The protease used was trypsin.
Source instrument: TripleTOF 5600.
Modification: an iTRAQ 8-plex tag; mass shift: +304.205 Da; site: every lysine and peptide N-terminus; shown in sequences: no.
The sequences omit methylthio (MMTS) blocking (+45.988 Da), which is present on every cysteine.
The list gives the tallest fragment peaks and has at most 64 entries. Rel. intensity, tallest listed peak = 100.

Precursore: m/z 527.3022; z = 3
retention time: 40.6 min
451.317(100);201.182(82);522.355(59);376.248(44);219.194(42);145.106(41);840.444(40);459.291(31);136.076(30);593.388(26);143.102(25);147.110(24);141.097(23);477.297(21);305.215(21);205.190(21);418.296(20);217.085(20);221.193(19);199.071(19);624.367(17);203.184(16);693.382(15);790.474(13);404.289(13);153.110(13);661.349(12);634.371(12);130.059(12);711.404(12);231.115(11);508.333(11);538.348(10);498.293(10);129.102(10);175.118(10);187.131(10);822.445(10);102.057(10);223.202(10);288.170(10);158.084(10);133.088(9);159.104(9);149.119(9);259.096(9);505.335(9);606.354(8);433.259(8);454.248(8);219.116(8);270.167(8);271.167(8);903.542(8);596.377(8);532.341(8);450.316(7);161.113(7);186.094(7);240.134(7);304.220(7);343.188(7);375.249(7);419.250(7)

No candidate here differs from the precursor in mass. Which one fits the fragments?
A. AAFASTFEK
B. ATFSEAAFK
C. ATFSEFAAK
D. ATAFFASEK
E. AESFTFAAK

Best fit: C
Number of matched b and y ions: 2 for A, 6 for B, 8 for C, 3 for D and 5 for E.

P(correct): 99%
Matched peaks: 451.317 is y1; 522.355 is y2; 593.388 is y3; 376.248 is b1; 477.297 is b2; 624.367 is b3; 711.404 is b4; 840.444 is b5; 505.335 is y2-NH3; 459.291 is b2-H2O; 606.354 is b3-H2O; 693.382 is b4-H2O; 822.445 is b5-H2O; 596.377 is a3; 305.215 is intact tag